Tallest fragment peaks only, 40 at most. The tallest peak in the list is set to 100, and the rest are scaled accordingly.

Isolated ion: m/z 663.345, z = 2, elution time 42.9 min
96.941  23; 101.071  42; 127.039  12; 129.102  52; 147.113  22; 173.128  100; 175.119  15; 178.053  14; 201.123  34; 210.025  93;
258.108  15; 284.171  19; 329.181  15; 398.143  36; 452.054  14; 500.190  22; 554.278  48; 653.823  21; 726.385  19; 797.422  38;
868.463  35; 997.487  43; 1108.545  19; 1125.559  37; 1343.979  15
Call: TVQEAASNLQHK (confident)
Modified residues: none
Chemical formula: C55H92N18O20
Matched intensity: 62%
Cleavages seen: 7 of 11
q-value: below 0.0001
Stretches of unproven order: T1-V2, S7-Q10
Matched peaks:
101.071  imm(Q)
129.102  y1-H2O
147.113  y1
173.128  a2
201.123  b2
258.108  int QE
284.171  y2
329.181  b3
554.278  y10-H2O++
726.385  y6
797.422  y7
868.463  y8
1108.545  y10-NH3
1125.559  y10

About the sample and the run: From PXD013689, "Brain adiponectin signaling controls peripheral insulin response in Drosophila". The specimen is from Drosophila melanogaster. For digestion, trypsin was used. Instrument = Q Exactive.